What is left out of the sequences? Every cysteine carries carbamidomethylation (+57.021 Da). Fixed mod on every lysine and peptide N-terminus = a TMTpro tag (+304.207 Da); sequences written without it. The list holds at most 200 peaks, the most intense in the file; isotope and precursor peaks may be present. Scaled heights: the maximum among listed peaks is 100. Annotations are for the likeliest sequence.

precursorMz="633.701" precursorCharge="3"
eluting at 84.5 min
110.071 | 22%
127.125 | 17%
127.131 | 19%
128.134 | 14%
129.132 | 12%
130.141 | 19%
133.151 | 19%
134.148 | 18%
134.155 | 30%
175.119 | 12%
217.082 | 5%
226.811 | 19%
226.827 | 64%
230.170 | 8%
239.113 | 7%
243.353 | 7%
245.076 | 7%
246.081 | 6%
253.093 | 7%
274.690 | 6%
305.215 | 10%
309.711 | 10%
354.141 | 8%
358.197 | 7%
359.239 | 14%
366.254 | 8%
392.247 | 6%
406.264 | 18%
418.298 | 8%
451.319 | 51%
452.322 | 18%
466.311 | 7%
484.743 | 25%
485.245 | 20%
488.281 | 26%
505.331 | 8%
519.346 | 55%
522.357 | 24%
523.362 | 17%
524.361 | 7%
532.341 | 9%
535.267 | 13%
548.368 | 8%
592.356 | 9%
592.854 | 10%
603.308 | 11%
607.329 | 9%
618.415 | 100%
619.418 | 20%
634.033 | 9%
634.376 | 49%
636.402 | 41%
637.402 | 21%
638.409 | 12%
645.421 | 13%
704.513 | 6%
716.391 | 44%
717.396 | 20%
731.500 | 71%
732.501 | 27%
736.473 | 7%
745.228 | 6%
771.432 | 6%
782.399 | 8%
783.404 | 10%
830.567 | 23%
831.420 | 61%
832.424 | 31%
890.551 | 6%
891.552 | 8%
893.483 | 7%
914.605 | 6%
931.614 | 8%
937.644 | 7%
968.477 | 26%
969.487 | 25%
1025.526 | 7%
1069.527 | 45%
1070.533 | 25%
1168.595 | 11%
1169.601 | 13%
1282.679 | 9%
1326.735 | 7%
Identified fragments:
- 110.071: imm(H)
- 127.125: reporter
- 127.131: reporter
- 128.134: reporter
- 129.132: reporter
- 130.141: reporter
- 133.151: reporter
- 134.148: reporter
- 134.155: reporter
- 175.119: y1+
- 217.082: internal DE-CO
- 239.113: internal TH
- 245.076: internal DE
- 253.093: internal HD
- 305.215: whole tag
- 354.141: internal THD
- 359.239: y3+
- 406.264: b1+
- 484.743: y8++
- 485.245: y8++ isotope
- 488.281: y4+
- 519.346: b2+
- 535.267: y9++
- 592.356: b8++
- 592.854: b8++ isotope
- 603.308: y5+
- 618.415: b3+
- 619.418: b3+ isotope
- 716.391: y6+
- 717.396: y6+ isotope
- 731.500: b4+
- 732.501: b4+ isotope
- 830.567: b5+
- 831.420: y7+
- 832.424: y7+ isotope
- 931.614: b6+
- 968.477: y8+
- 969.487: y8+ isotope
- 1069.527: y9+
- 1070.533: y9+ isotope
- 1168.595: y10+
- 1169.601: y10+ isotope
Leading candidate: TIVLVTHDIDEALR
Estimated probability: 0.99
Modifications: only the fixed ones; Calculated monoisotopic mass: 1898.0798 Da; Explained intensity: 64%; Bonds covered: 12 of 13; Measured neutral mass: 1898.081 Da

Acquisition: Protease used: trypsin. For these measurements the instrument was Orbitrap Fusion Lumos.